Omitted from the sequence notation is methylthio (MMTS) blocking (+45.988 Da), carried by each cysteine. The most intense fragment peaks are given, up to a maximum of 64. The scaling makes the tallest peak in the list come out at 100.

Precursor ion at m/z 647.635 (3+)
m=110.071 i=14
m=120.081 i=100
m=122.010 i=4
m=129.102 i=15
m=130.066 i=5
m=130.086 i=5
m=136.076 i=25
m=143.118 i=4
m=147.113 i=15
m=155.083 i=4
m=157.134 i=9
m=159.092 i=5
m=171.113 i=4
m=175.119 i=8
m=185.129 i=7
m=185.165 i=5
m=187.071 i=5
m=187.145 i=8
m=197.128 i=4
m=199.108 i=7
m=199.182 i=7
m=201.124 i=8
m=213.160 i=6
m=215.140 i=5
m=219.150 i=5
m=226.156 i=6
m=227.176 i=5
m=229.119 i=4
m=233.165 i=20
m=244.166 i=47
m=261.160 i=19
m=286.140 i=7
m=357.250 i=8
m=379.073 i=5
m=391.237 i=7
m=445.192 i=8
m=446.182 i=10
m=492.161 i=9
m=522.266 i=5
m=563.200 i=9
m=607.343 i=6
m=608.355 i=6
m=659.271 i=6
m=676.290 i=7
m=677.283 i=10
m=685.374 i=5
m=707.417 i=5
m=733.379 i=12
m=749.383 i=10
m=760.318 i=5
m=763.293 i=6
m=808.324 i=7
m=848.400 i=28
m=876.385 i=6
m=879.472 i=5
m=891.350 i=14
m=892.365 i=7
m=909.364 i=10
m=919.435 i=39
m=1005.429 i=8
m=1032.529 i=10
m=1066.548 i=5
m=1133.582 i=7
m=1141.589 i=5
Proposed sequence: FLDGDEMTLADCNLLPK, probability 99%
Mods: only the fixed ones
Molecular formula: C83H133N19O28S3
Share of listed intensity explained: 68%
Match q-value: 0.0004
Measured neutral mass: 1939.883 Da
Interpreted peaks:
* 147.113 = y(1)
* 244.166 = y(2)
* 357.250 = y(3)
* 733.379 = y(6)
* 848.400 = y(7)
* 919.435 = y(8)
* 1032.529 = y(9)
* 1133.582 = y(10)
* 261.160 = b(2)
* 677.283 = b(6)
* 808.324 = b(7)
* 909.364 = b(8)
* 129.102 = y(1)-H2O
* 130.086 = y(1)-NH3
* 226.156 = y(2)-H2O
* 659.271 = b(6)-H2O
* 891.350 = b(8)-H2O
* 233.165 = a(2)
* 157.134 = int LA-CO
* 185.129 = int LA
* 187.071 = int AD
* 187.145 = int TL-CO
* 197.128 = int TL-H2O
* 199.182 = int LL-CO
* 201.124 = int LD-CO
* 215.140 = int TL
* 227.176 = int LL
* 229.119 = int LD
* 286.140 = int LDG
* 379.073 = int DCN
* 492.161 = int DCNL
* 120.081 = imm. F

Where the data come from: Organism(s): Rattus norvegicus. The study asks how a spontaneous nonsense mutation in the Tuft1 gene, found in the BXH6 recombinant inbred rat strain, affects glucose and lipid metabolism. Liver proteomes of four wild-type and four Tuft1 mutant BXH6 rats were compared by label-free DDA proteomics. Sample conditions: strain: BXH6 recombinant inbred; material: liver; genotype: Tuft1 nonsense mutant. Digest: trypsin. Measured on Orbitrap Exploris 480 (HCD).